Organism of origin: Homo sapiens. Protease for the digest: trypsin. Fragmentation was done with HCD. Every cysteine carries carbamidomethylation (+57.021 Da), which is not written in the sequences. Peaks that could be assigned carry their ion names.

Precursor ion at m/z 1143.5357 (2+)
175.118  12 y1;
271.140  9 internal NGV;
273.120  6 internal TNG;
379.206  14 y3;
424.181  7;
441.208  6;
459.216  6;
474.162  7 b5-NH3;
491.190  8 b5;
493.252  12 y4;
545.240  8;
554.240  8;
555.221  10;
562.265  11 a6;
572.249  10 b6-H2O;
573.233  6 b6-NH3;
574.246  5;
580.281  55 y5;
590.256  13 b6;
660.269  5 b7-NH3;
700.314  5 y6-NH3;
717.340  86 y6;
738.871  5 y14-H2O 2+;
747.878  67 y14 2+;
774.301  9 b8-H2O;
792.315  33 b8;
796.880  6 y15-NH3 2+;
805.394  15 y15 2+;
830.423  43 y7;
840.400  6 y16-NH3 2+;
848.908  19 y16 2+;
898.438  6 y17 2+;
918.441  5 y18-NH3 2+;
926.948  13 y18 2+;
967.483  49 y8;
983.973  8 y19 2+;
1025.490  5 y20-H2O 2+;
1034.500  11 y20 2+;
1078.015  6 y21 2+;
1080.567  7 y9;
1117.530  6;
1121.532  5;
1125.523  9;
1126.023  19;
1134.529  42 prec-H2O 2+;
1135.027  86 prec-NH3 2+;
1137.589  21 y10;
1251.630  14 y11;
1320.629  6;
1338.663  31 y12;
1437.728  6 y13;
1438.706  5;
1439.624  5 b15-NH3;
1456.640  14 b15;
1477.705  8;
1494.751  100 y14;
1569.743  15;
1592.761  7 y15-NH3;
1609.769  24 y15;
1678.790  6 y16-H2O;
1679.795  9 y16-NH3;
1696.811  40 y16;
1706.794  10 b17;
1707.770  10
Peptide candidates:
- MSTNGVSN[Deamidated]GVSNGLHLHSNGFR | confident, 99%
Modifications: deamidation on N8; Chemical formula: C94H148N32O33S; Monoisotopic mass: 2285.0607 Da; Precursor error: -1.7 ppm; Share of listed intensity explained: 88%; Cleavages seen: 20 of 21; Protein: WD and tetratricopeptide repeats protein 1 (WDTC1, Q8N5D0); Position in protein: 323-344; Protein's organism: Homo sapiens; Measured neutral mass: 2285.057 Da; Order not shown by the fragments: G20-F21